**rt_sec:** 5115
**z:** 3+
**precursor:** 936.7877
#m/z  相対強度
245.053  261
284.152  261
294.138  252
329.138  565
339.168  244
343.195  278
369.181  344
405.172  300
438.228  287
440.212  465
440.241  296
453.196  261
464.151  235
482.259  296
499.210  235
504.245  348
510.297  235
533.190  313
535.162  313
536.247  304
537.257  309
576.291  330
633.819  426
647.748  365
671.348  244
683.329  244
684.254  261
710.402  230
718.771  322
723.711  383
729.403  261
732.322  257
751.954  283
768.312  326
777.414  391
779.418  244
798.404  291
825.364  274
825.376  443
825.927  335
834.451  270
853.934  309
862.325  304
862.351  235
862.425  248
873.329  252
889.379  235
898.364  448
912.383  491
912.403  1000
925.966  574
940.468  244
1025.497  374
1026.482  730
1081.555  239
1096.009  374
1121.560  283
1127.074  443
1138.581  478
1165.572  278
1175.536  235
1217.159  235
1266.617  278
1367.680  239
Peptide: DVNVEM(+15.99)NAAPGVDLTQLLNNMRSQY
Confidence: fairly high, 90%
PTMs: oxidation on M6
Chemical formula: C117H190N34O42S2
Monoisotopic mass: 2807.3218 Da
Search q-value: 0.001
Precursor neutral mass: 2807.341 Da
Termini: one end was not made by the enzyme
Assignments:
mz,ion
369.181,internal PGVD
504.245,y8-18(2+)
536.247,y4-17
633.819,y10(2+)
798.404,y13(2+)
825.376,b8-64
889.379,b8
912.403,y7
1025.497,y8
1121.560,y9-17
1138.581,y9
1266.617,y10
1367.680,y11

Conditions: Conditions of this sample: organism: adeno-associated virus (recombinant vector); material: purified recombinant AAV vector preparation. Cleaved with Asp-N. Measurements were performed with timsTOF fleX MALDI-2 as the instrument.